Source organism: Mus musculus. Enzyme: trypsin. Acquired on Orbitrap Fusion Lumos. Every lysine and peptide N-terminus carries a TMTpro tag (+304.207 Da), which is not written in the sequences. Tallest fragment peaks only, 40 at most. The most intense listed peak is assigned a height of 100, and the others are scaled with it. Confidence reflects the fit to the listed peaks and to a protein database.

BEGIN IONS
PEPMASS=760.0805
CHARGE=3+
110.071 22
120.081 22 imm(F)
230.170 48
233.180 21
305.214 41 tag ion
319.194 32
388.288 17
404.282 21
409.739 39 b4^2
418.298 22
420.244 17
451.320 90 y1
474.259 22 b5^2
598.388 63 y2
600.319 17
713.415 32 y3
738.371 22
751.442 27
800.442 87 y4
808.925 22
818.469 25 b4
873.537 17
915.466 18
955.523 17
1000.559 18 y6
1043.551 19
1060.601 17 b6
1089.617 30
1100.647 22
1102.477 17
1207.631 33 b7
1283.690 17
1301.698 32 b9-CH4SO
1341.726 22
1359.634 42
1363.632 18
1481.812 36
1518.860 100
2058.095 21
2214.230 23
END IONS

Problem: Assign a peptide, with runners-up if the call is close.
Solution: RELDELM(ox)ASLSDFK
Probability correct: 0.99

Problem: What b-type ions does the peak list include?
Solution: b4, b5, b6 and b7.

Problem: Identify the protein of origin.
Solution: Paxillin (Pxn, Q8VI36), residues 264 to 277.

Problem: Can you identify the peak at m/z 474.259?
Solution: m/z 474.259 is due to b5^2, that is, the first 5 residues (RELDE), charge 2+.

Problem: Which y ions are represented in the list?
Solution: y1, y2, y3, y4 and y6.